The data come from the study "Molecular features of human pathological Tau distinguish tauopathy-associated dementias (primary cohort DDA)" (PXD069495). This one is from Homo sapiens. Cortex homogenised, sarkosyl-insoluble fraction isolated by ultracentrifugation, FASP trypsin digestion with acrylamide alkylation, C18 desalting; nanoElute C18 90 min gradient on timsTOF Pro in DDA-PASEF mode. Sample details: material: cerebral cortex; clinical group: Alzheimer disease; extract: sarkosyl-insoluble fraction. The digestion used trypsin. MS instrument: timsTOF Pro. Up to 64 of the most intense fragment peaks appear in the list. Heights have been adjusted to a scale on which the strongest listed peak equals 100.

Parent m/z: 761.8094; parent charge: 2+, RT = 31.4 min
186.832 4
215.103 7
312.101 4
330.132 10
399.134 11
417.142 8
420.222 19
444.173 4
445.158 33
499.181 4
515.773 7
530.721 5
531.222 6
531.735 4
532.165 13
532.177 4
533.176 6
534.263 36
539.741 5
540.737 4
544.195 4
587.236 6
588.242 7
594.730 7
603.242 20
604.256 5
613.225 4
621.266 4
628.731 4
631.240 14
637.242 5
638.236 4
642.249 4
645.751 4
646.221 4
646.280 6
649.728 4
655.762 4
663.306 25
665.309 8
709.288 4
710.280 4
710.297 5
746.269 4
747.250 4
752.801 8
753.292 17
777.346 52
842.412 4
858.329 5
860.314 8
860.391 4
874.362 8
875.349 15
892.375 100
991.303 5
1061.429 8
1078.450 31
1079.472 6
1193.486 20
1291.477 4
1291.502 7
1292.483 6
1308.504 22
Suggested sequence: DVDDWDNENSSAR
Probability correct: 0.99
Alternative assignments: none in contention
Modifications: none; Molecular formula: C60H87N19O28; Monoisotopic mass: 1521.5968 Da; Error: +4.9 ppm; Protein match: Spectrin beta chain, non-erythrocytic 1 (SPTBN1, Q01082); Position in protein: 26-38; Termini: one end was not made by the enzyme; Residues the ladder does not order: D1-V2, S10-R13
What each peak is:
  420.222 y4
  534.263 y5
  663.306 y6
  777.346 y7
  892.375 y8
  1078.450 y9
  539.741 y9^2+
  1193.486 y10
  1308.504 y11
  215.103 b2
  330.132 b3
  445.158 b4
  631.240 b5
  746.269 b6
  860.314 b7
  646.280 y6-17
  874.362 y8-18
  875.349 y8-17
  1061.429 y9-17
  530.721 y9-18^2+
  531.222 y9-17^2+
  588.242 y10-18^2+
  1291.477 y11-17
  645.751 y11-18^2+
  613.225 b5-18
  603.242 a5
  752.801 precursor-18^2+
  753.292 precursor-17^2+
  417.142 internal DDW
  532.165 internal DDWD
  1292.483 y11-17 isotope